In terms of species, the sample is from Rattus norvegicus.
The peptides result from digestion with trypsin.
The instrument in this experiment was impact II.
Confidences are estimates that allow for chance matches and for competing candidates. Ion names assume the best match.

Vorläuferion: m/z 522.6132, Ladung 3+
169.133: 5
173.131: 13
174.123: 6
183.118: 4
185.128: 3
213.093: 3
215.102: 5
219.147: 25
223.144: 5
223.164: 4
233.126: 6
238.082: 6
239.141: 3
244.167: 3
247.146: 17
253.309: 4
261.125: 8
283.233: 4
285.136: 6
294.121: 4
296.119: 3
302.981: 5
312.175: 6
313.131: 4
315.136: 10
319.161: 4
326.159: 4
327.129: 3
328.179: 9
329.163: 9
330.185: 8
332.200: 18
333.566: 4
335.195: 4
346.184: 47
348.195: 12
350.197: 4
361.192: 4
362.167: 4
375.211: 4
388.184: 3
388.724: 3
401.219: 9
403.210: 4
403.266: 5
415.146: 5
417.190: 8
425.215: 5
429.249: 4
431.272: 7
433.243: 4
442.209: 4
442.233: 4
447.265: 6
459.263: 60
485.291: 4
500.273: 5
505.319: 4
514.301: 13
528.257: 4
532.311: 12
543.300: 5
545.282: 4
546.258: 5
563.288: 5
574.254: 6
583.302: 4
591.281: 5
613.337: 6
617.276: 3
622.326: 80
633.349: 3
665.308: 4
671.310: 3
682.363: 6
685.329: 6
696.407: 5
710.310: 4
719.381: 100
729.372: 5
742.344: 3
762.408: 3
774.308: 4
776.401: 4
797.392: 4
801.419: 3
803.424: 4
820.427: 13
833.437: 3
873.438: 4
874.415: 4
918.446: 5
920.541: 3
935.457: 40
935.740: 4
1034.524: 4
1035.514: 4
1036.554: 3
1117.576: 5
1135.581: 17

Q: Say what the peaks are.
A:
185.128 → b2
215.102 → internal-VD
219.147 → internal-FV-CO
233.126 → internal-PY-CO
247.146 → internal-FV
261.125 → internal-PY
329.163 → y3-NH3
332.200 → b3
346.184 → y3
403.266 → a4
431.272 → b4
442.233 → y4-NH3
459.263 → y4
514.301 → b5-H2O
532.311 → b5
622.326 → y5
682.363 → y12-H2O^2+
719.381 → y6
820.427 → y7
918.446 → y8-NH3
935.457 → y8
1034.524 → y9
1117.576 → y10-H2O
1135.581 → y10

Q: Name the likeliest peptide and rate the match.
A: AIFVTVDTPYLGNR
Probability correct: 0.99

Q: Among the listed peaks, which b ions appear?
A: b2, b3, b4 and b5.